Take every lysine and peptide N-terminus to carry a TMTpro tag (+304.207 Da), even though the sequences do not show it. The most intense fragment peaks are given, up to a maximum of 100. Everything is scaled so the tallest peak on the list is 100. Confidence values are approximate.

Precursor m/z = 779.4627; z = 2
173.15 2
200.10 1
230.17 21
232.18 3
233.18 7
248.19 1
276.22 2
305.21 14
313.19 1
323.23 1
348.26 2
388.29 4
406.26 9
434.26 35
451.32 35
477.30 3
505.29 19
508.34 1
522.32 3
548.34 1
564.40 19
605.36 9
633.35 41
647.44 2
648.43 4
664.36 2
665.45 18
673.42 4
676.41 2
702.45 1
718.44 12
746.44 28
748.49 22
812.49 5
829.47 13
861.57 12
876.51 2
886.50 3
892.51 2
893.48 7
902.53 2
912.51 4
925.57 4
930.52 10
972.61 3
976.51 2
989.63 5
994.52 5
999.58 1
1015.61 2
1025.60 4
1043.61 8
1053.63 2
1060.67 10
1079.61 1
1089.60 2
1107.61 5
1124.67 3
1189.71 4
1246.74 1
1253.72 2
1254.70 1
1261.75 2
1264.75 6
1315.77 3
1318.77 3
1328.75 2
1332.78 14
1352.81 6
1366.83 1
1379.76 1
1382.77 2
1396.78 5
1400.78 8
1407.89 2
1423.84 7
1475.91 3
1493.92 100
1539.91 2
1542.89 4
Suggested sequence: EAQLM(+15.99)TLK
How sure: 99%
Mods: oxidation on M5
Molecular formula: C56[13C]14H122N12[15N]4O20S
Monoisotopic mass: 1556.9093 Da
Matched intensity: 58%
Bond coverage: 7 of 7
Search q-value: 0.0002
Protein match: Glycerol-3-phosphate dehydrogenase, mitochondrial (Gpd2, Q64521)
Residues: 58-65
Species: Mus musculus
Residues the ladder does not order: none
Assignments:
- 200.10: internal AQ
- 305.21: intact tag
- 313.19: internal AQL
- 406.26: a1
- 434.26: b1
- 451.32: y1
- 477.30: a2
- 505.29: b2
- 564.40: y2
- 605.36: a3
- 633.35: b3
- 647.44: y3-H2O
- 648.43: y3-NH3
- 665.45: y3
- 718.44: a4
- 746.44: b4
- 748.49: y4-CH4SO
- 812.49: y4
- 829.47: b5-CH4SO
- 861.57: y5-CH4SO
- 893.48: b5
- 925.57: y5
- 930.52: b6-CH4SO
- 976.51: b6-H2O
- 989.63: y6-CH4SO
- 994.52: b6
- 1043.61: b7-CH4SO
- 1053.63: y6
- 1060.67: y7-CH4SO
- 1079.61: a7
- 1089.60: b7-H2O
- 1107.61: b7
- 1124.67: y7

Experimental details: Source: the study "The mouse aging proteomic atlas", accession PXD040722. The specimen is from Mus musculus. Recorded for this sample: strain: C57BL/6J; genotype: wild type; mixed in run: ages 6, 15, 24 and 30 months. Digestion of the proteins employed trypsin. Recorded on Orbitrap Fusion Lumos.